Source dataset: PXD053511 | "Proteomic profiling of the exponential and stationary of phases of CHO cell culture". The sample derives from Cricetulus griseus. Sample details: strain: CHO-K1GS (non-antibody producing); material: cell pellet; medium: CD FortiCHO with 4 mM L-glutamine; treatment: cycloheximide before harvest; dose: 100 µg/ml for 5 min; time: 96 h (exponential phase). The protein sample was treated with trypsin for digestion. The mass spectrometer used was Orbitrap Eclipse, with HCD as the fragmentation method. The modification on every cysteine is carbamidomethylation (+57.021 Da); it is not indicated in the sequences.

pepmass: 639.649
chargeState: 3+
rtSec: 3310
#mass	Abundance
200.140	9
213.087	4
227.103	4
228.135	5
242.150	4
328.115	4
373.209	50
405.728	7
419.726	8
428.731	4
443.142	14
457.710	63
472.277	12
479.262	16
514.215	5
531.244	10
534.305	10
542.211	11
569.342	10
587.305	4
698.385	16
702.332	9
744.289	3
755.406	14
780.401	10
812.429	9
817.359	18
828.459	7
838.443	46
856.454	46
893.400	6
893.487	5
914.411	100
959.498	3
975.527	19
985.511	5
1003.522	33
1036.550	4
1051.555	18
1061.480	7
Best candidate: LRDLAEGTFPDDDVPEK (confidence 0.99)
PTMs: none
Share of listed intensity explained: 82%
Cleavages seen: 10 of 16
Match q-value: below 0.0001
Stretches of unproven order: L1-A5, P15-K17
Interpreted peaks: {"213.087": "int. PD", "227.103": "int. PE", "328.115": "int. PDD", "373.209": "y(3)", "419.726": "b(8)-H2O++", "428.731": "b(8)++", "443.142": "int. PDDD", "457.710": "y(8)++", "472.277": "y(4)", "531.244": "y(9)++", "542.211": "int. PDDDV", "569.342": "b(5)", "587.305": "y(5)", "698.385": "b(6)", "702.332": "y(6)", "755.406": "b(7)", "817.359": "y(7)", "828.459": "a(8)", "838.443": "b(8)-H2O", "856.454": "b(8)", "914.411": "y(8)", "975.527": "a(9)", "985.511": "b(9)-H2O", "1003.522": "b(9)", "1061.480": "y(9)"}